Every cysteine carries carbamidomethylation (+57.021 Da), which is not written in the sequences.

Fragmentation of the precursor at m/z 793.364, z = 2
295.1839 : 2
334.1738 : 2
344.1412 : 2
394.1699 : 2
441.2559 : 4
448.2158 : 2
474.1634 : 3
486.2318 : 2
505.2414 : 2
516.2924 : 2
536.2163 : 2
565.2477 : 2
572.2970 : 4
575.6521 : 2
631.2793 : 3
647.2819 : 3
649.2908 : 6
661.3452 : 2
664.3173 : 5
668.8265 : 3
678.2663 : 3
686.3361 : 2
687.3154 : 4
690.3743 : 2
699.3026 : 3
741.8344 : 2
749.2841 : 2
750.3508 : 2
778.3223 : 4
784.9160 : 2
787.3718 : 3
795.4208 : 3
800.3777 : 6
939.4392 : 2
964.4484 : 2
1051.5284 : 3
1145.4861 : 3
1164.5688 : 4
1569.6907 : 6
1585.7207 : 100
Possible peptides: {"SGNYNIHNNMFFK": "confident"}
Modified residues: none
Molecular formula: C71H100N20O20S
Theoretical neutral mass: 1584.7143 Da
Share of listed intensity explained: 65%
Backbone bonds with an ion: 8 of 12
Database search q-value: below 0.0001
Protein match: PD-(D/E)XK nuclease superfamily protein (Fjoh_3587, A5FDX0)
Residues: 97-109
Taxon: Flavobacterium johnsoniae
Order not shown by the fragments: S1-N3, F11-K13
Ion assignments: 1585.7207 p, 649.2908 b6, 800.3777 y6, 664.3173 y10++, 1164.5688 y9, 441.2559 y3, 572.2970 y4, 1145.4861 b10, 631.2793 b6-H2O, 536.2163 b5, 686.3361 y5

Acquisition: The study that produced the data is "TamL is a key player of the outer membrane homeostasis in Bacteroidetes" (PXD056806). The sample analysed here came from Flavobacterium johnsoniae. Sample details: medium: CYE medium. The sample was digested using trypsin. Tandem mass spectra were obtained on timsTOF Pro.